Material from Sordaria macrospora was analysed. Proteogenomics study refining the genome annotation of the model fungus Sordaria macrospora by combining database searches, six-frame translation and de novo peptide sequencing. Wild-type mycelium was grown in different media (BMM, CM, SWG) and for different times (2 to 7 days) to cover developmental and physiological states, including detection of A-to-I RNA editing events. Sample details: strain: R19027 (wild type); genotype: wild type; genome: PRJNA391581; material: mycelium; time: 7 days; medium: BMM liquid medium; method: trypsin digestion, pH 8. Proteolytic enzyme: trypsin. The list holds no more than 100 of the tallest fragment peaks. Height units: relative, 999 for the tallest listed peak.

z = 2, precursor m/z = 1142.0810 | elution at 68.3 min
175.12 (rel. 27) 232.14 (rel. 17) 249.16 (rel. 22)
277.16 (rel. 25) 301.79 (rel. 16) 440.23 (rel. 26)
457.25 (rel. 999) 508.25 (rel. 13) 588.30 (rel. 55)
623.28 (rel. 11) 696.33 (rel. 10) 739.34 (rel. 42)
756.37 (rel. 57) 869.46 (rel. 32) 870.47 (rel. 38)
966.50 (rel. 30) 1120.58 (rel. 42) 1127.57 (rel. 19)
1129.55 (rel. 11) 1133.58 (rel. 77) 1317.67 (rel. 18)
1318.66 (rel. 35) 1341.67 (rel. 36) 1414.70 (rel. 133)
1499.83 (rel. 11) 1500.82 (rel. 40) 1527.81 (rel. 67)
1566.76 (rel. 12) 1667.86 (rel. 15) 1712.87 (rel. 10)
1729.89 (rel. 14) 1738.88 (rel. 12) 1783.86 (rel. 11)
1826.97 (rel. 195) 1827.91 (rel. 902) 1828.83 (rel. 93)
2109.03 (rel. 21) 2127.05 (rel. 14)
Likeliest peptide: FAFYALRPTSYPIPSDGPAGR, 90%
Mods: none; Explained intensity: 49%; Organism: Sordaria macrospora; Order taken from the database: F1-R7, T9-S10, P14-D16, G17-A19
Marked peaks:
- 175.12: y(1)
- 232.14: y(2)
- 457.25: y(5)
- 756.37: y(8)
- 1129.55: y(11)
- 869.46: b(7)
- 966.50: b(8)
- 1317.67: b(11)
- 1414.70: b(12)
- 1527.81: b(13)
- 2109.03: b(20)
- 440.23: y(5)-17
- 739.34: y(8)-17
- 1133.58: p-17^2